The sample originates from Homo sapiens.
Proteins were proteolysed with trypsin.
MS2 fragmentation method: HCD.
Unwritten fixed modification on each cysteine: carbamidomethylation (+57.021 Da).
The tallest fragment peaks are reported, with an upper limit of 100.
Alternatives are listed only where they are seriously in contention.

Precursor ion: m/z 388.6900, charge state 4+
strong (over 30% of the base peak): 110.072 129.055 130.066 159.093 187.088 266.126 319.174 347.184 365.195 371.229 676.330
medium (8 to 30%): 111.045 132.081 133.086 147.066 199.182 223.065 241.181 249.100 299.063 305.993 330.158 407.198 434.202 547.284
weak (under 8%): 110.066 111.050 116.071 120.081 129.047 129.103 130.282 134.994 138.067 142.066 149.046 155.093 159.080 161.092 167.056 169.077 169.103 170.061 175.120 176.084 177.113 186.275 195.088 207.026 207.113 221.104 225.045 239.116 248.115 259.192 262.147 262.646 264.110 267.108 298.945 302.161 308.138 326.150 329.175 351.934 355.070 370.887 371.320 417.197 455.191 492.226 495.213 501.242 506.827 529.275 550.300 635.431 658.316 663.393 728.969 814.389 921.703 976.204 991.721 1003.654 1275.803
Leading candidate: HQVWSTHELDGSR (confidence 0.99)
PTMs: none
Calculated monoisotopic mass: 1550.7226 Da
Matched intensity: 50%
Bond coverage: 9 of 12
Taxon: Homo sapiens
Observed mass: 1550.731 Da
Order taken from the database: H1-Q2, S5-T6, G11-S12
Labelled peaks: 175.12 (y1); 319.17 (y3); 434.20 (y4); 547.28 (y5); 676.33 (y6); 407.20 (y7^2); 501.24 (y9^2); 266.13 (b2); 365.20 (b3); 529.28 (y5-H2O); 658.32 (y6-H2O); 330.16 (y6-NH3^2); 248.12 (b2-H2O); 249.10 (b2-NH3); 347.18 (b3-H2O); 221.10 (int TH-H2O); 239.12 (int TH); 267.11 (int HE); 308.14 (int STH-H2O); 326.15 (int STH); 455.19 (int STHE); 110.07 (H immonium); 159.09 (W immonium)